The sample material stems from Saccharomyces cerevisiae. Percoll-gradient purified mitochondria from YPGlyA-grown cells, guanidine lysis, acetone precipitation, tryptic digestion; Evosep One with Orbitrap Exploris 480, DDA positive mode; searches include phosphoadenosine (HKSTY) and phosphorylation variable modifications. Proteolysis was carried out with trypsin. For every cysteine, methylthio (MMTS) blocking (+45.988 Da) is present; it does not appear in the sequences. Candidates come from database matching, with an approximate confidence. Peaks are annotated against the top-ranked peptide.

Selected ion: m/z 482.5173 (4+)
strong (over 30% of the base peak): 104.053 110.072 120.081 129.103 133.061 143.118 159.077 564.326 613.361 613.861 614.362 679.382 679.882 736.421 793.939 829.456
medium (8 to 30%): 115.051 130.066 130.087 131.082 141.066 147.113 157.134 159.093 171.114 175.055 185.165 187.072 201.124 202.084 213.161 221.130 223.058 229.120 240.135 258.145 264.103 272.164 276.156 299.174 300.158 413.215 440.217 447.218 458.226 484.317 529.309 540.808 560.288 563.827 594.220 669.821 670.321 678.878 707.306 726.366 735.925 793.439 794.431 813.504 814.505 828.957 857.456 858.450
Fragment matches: immonium M 104.053 | immonium H 110.072 | immonium F 120.081 | y1-H2O 129.103 | y1-NH3 130.087 | a2 131.082 | b2-H2O 141.066 | y1 147.113 | b2 159.077 | y2-H2O 258.145 | b3 272.164 | y2 276.156 | int LAD 300.158 | y3 413.215 | b5-H2O 440.217 | b5 458.226 | y4 560.288 | y9^2+ 563.827 | y10^2+ 613.361 | y11^2+ 678.878 | y7 857.456
Sequence: TGLADLMVLRPSIFHEK (99%)
Chemical formula: C87H143N23O24S; Calculated monoisotopic mass: 1926.0397 Da; Precursor mass error: +0.2 ppm; Matched intensity: 40%; Bonds covered: 11 of 16; Source protein: Glucose-signaling factor 2 (GSF2, Q04697); Residues: 37-53; Organism: Saccharomyces cerevisiae; Order not fixed by the main ion series: T1-G2, A4-D5, L9-R10, P11-I13